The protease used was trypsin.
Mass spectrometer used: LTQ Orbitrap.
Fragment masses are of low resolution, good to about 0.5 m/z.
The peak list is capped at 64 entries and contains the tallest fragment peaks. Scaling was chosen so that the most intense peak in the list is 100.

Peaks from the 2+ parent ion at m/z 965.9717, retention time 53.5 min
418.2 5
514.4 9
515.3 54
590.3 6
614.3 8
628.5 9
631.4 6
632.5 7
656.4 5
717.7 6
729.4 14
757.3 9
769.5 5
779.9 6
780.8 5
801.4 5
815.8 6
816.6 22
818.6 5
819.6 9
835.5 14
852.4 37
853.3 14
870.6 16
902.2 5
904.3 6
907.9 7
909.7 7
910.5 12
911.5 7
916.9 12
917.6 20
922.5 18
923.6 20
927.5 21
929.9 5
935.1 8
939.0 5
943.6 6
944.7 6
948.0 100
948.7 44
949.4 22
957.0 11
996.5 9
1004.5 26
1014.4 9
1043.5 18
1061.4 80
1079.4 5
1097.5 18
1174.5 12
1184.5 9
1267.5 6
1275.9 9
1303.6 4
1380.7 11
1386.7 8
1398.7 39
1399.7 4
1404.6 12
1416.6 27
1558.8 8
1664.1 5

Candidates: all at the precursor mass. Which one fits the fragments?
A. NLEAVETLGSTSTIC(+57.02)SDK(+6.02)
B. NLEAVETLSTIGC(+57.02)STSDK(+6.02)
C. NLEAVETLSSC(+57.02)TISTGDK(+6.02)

Answer: A

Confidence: 99%
Peak labels:
ion	m/z
y4	515.3
y6	729.4
y7	816.6
y8	917.6
y9	1004.5
y10	1061.4
y11	1174.5
y13	1404.6
b6	656.4
b7	757.3
b8	870.6
b9	927.5
b10	1014.4
b13	1303.6
b14	1416.6
b16	1664.1
y10-H2O	1043.5
y13-H2O	1386.7
b9-NH3	910.5
b10-H2O	996.5
b11-H2O	1097.5
b12-H2O	1184.5
b14-H2O	1398.7
b15-H2O	1558.8
y5 or a6	628.5
y16(2+) or b8-H2O	852.4
precursor-H2O(2+)	957.0
b9-NH3 13C	911.5